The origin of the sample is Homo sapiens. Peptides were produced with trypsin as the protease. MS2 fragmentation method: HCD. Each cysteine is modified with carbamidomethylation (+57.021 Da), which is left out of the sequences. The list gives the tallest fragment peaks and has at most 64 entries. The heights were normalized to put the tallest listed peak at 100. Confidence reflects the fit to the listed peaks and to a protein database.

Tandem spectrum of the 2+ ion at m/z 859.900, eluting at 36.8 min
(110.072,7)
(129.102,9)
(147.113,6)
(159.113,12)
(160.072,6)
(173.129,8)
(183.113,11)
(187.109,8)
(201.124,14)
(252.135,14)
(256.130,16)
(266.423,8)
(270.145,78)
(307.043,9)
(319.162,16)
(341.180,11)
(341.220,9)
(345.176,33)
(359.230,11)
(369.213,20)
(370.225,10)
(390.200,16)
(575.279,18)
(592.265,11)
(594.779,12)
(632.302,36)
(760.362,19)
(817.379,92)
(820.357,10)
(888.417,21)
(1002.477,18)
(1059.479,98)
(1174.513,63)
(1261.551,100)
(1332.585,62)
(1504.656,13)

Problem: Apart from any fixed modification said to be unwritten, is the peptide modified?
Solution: Yes. Reportable: deamidation on N7.

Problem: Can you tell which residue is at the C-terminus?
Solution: That is lysine (K).

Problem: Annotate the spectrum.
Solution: y1 = 147.113 | y3 = 319.162 | y4 = 390.200 | y7 = 575.279 | y8 = 632.302 | y10 = 760.362 | y11 = 817.379 | y12 = 888.417 | y14 = 1002.477 | y15 = 1059.479 | y16 = 1174.513 | y17 = 1261.551 | y18 = 1332.585 | b2 = 201.124 | y1-H2O = 129.102 | b2-H2O = 183.113 | b3-H2O = 270.145 | b4-H2O = 369.213 | a2 = 173.129 | internal-SV-CO = 159.113 | internal-SV = 187.109 | internal-SSVA = 345.176

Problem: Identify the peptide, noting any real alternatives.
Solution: LSSVASN(+0.98)GGGAGGAGGGAAGDK (99%)

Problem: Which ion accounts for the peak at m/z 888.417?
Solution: m/z 888.417 is labelled y12, which refers to the last 12 residues (AGGAGGGAAGDK), charge 1+.

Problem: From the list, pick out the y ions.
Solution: y1, y3, y4, y7, y8, y10, y11, y12, y14, y15, y16, y17 and y18.